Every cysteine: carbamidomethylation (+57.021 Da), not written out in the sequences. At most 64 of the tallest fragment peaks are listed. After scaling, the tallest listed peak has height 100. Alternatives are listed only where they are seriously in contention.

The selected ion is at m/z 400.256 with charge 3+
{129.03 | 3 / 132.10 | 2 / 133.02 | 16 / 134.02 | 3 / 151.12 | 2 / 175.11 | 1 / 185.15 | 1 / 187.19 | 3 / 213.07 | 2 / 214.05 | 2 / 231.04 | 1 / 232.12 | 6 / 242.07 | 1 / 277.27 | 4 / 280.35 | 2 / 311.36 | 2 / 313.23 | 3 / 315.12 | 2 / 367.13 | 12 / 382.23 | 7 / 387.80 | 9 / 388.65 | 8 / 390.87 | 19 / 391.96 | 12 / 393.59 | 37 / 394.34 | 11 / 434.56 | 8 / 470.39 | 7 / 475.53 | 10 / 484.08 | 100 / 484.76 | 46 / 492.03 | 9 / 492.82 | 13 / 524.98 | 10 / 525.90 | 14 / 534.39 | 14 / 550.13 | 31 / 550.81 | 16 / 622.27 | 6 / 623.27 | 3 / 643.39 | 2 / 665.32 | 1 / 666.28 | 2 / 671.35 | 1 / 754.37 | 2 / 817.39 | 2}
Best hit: VK[+4.0251]VNK[+4.0251]DDIQK[+4.0251] - 0.99
Chemical formula: C51H79[2H]12N15O17
Monoisotopic mass: 1197.7471 Da
Intensity explained: 40%
Backbone bonds with an ion: 6 of 9
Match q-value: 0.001
Protein: Myosin-9 (MYH9, P35579)
Protein's organism: Homo sapiens
Observed mass: 1197.746 Da
Order not shown by the fragments: D6-Q9
Fragment ions: 133.02 y(1)-H2O, 151.12 y(1), 232.12 b(2), 313.23 b(3)-H2O, 434.56 y(7)^2+, 484.08 y(8)^2+, 524.98 b(9)^2+, 550.13 y(9)^2+, 622.27 y(5), 623.27 y(5) 13C, 754.37 y(6)

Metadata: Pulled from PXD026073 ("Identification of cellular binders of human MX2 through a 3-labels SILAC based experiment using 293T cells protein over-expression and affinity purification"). The sample material stems from Homo sapiens. Sample details: strain: 293T; material: cell lysate; extract: streptavidin affinity purification. Protease used: trypsin. The instrument in this experiment was LTQ Orbitrap Velos. Low-resolution MS/MS; allow 0.5 m/z on fragment masses.